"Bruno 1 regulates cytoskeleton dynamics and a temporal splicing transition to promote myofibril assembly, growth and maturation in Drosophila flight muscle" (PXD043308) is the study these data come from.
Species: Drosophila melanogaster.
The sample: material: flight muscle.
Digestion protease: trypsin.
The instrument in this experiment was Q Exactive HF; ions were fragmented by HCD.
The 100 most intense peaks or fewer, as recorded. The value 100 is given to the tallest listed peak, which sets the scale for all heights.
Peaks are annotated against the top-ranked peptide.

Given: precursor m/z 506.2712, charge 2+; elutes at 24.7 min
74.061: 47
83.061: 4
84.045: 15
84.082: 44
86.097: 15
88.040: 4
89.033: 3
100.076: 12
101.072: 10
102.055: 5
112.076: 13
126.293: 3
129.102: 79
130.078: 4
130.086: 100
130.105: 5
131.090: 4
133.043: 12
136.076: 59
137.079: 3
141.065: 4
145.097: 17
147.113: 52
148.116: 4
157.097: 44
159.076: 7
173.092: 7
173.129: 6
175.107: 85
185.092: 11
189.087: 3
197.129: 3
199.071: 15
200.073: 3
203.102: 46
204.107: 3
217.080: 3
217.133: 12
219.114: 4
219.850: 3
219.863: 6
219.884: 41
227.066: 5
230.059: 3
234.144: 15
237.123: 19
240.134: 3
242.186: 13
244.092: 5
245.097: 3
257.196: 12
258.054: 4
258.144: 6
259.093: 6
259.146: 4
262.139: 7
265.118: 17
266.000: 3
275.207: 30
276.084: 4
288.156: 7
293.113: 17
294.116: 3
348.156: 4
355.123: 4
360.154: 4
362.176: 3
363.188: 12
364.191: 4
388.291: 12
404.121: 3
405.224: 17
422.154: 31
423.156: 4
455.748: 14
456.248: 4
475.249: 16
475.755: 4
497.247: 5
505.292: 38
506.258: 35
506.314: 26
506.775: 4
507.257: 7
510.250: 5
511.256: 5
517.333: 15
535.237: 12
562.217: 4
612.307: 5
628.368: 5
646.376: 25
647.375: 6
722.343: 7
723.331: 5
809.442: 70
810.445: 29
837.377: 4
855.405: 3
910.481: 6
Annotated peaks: 147.113 y1, 275.207 y2, 388.291 y3, 517.333 y4, 646.376 y5, 809.442 y6, 405.224 y6(2+), 910.481 y7, 455.748 y7(2+), 203.102 b2, 129.102 y1-H2O, 130.086 y1-NH3, 257.196 y2-H2O, 628.368 y5-H2O, 185.092 b2-H2O, 348.156 b3-H2O, 74.061 a1, 175.107 a2, 237.123 internal TY-CO, 242.186 internal IK, 259.093 internal EE, 265.118 internal TY, 293.113 internal YE, 422.154 internal YEE, 535.237 internal YEEI, 84.045 imm. E-H2O, 84.082 imm. K-NH3, 86.097 imm. L/I, 102.055 imm. E, 136.076 imm. Y, 130.105 y1-H2O isotope, 131.090 y1-NH3 isotope, 137.079 imm. Y isotope, 148.116 y1 isotope, 204.107 b2 isotope, 294.116 internal YE isotope, 423.156 internal YEE isotope, 456.248 y7(2+) isotope, 647.375 y5 isotope, 810.445 y6 isotope
Candidate: TTYEEIKK (prob. 99%)
Mods: none
Elemental formula: C45H74N10O16
Theoretical neutral mass: 1010.5284 Da
Explained intensity: 65%
Bonds covered: 7 of 7
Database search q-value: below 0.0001
Protein match: Cofilin/actin-depolymerizing factor homolog (tsr, P45594)
Residues: 13-20
Taxon: Drosophila melanogaster
Precursor neutral mass: 1010.528 Da